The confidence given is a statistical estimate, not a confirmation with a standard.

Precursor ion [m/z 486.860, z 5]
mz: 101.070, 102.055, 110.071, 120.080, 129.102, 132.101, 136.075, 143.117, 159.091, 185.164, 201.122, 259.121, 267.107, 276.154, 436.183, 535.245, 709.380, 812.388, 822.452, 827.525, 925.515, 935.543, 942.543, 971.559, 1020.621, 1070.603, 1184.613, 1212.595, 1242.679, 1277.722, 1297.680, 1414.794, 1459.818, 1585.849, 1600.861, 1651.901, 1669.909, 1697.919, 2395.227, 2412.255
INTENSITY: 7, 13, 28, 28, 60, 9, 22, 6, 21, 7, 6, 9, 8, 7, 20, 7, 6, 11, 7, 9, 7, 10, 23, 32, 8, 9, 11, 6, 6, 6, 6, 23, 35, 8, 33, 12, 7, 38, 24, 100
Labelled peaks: 276.154 [y2], 436.183 [y3], 535.245 [y4], 925.515 [y15^2], 267.107 [b2], 709.380 [b5], 822.452 [b6], 935.543 [b7], 1277.722 [b10], 1414.794 [b11], 1600.861 [b12], 1697.919 [b13], 259.121 [y4-H2O^2], 812.388 [y7-H2O], 101.070 [Q immonium], 102.055 [E immonium], 110.071 [H immonium], 159.091 [W immonium]
Best match: HEWKKLILTQHWPPTVC(cam)KE [99%]
Mods: carbamidomethylation on C17 | Formula: C113H172N30O28S | Calculated mass: 2429.2678 Da | Explained intensity: 38% | Observed mass: 2429.264 Da

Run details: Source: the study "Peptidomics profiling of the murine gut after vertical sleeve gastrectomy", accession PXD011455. Sample species: Mus musculus. Experimental condition: extract: 80% acetonitrile supernatant, HLB solid phase extraction, reduced and alkylated peptides. The analysis was done without digesting the sample with a protease. Data acquired on Q Exactive.